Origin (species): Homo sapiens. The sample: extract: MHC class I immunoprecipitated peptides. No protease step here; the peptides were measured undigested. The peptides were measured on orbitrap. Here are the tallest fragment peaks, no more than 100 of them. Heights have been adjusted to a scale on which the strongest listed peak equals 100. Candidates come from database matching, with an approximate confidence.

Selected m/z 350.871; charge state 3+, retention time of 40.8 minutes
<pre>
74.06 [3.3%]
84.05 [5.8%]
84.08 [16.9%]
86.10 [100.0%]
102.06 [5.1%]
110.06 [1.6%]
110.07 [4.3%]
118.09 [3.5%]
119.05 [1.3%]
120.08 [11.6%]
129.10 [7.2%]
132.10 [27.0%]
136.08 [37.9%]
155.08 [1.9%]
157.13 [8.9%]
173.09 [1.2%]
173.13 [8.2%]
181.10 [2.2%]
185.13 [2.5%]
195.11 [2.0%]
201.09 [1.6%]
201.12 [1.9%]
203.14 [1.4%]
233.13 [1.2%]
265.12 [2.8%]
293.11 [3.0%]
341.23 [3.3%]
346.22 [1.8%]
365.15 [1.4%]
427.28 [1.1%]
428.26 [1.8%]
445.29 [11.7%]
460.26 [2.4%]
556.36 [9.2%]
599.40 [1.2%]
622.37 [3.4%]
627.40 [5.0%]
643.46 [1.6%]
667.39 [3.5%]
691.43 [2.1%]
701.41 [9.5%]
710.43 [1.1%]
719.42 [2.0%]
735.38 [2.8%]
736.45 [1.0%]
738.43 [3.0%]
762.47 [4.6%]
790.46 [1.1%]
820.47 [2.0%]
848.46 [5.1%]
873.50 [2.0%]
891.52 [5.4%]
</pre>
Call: ALRSKYEAL
ID confidence: 0.99
Formula: C47H79N13O14; Precursor neutral mass: 1049.591 Da
Assigned peaks:
Imm-E-H2O 84.05
Imm-K-NH3 84.08
Imm-L/I 86.10
Imm-E 102.06
y1 132.10
Imm-Y 136.08
a2 157.13
int EA-CO 173.09
b2 185.13
int EA 201.09
y2 203.14
int YE-CO 265.12
int YE 293.11
b3 341.23
b4 428.26
b8++ 460.26
b5 556.36
a6 691.43
b6-H2O 701.41
b6 719.42
a7 820.47
b7 848.46